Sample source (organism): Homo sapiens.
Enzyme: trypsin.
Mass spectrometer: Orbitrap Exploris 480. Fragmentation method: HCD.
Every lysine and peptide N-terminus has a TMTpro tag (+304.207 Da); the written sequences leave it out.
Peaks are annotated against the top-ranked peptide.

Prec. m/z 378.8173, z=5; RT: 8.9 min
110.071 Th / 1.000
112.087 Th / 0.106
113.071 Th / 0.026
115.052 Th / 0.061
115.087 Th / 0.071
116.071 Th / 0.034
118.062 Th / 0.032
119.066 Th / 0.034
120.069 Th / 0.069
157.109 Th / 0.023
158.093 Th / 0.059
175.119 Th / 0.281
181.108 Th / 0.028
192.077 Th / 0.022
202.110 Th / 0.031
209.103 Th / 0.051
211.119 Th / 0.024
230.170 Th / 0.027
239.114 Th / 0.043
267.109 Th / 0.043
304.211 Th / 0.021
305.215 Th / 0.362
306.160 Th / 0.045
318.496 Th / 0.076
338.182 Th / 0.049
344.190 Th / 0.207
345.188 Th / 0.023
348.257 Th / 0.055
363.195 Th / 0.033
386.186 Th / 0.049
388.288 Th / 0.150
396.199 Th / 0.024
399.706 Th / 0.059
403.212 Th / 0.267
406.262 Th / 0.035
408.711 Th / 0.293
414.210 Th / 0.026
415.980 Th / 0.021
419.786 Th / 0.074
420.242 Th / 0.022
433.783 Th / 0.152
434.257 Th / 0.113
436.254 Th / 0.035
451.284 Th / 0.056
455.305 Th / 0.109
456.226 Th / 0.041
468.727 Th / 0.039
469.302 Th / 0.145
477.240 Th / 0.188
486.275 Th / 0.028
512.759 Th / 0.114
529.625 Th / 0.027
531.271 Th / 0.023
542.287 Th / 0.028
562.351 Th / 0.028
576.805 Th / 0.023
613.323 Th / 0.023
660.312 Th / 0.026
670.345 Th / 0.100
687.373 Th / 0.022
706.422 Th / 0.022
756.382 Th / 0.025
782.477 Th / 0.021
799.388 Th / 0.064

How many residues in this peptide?
11 residues in total.

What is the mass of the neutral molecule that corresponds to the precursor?
Multiplying (m/z − 1.00728) by 5 gives a neutral mass of 1889.050 Da.

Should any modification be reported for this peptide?
No, none to report.

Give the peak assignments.
175.119 is y1, 306.160 is y2, 403.212 is y3, 202.110 is y3^2+, 687.373 is y6, 344.190 is y6^2+, 408.711 is y7^2+, 477.240 is y8^2+, 318.496 is y8^3+, 512.759 is y9^2+, 486.275 is y10^3+, 434.257 is b1, 433.783 is b2^2+, 469.302 is b3^2+, 157.109 is y1-18, 158.093 is y1-17, 386.186 is y3-17, 542.287 is y4-17, 613.323 is y5-17, 670.345 is y6-17, 799.388 is y7-17, 399.706 is y7-18^2+, 468.727 is y8-17^2+, 406.262 is a1, 181.108 is internal-AH-28, 209.103 is internal-AH, 239.114 is internal-HE-28, 267.109 is internal-HE, 414.210 is internal-EGAR, 110.071 is imm. H, 112.087 is imm. R-17, 305.215 is intact tag

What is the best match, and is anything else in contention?
EKAHEGARPMR, 99%

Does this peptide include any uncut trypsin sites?
1, C-terminal to K2.

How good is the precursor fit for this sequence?
By calculation the m/z is 378.8183, which means an error of -2.6 ppm.